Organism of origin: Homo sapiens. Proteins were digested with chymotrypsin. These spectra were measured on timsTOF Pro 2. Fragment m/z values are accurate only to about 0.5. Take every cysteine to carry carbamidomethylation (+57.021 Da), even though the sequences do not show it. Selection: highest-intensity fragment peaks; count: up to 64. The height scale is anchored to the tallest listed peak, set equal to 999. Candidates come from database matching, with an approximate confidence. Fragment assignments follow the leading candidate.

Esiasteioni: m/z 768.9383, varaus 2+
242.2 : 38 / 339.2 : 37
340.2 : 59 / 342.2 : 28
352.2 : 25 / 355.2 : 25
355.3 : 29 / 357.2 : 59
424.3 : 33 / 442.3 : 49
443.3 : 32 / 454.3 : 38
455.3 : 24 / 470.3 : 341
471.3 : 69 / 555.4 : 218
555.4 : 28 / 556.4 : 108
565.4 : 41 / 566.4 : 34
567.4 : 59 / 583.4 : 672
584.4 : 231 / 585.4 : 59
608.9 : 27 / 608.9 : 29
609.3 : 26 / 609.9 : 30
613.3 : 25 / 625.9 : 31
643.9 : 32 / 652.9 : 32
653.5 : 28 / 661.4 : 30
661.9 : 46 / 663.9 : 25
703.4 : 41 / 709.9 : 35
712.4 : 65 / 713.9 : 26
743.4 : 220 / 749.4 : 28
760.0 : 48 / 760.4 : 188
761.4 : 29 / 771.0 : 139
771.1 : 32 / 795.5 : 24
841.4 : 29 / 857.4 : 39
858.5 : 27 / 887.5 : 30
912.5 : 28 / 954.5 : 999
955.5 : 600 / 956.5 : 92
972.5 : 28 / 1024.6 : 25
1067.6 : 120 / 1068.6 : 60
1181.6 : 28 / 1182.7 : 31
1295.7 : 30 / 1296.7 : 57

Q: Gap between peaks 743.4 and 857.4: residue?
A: Subtraction gives 114.0, which matches the residue mass of asparagine (N) (114.0).

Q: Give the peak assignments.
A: 954.5 y8 | 583.4 b5 | 955.5 y8 isotope | 470.3 b4 | 584.4 b5 isotope | 743.4 y6 | 555.4 a5 | 1067.6 y9 | 471.3 b4 isotope | 1068.6 y9 isotope | 340.2 b3-NH3 | 357.2 b3 | 442.3 a4 | 760.0 parent-H2O++ | 565.4 b5-H2O | 857.4 y7 | 242.2 b2 | 339.2 b3-H2O | 1295.7 y11 | 858.5 y7 isotope

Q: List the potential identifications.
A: KIDIIPNPQERTL - very strong, 98%

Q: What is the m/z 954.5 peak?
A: The signal at m/z 954.5 corresponds to y8, namely the last 8 residues (PNPQERTL), charge 1+.

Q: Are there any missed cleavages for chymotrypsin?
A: No.

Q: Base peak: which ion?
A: m/z 954.5 = y8; the last 8 residues (PNPQERTL), charge 1+.

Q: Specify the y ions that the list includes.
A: y6, y7, y8, y9 and y11.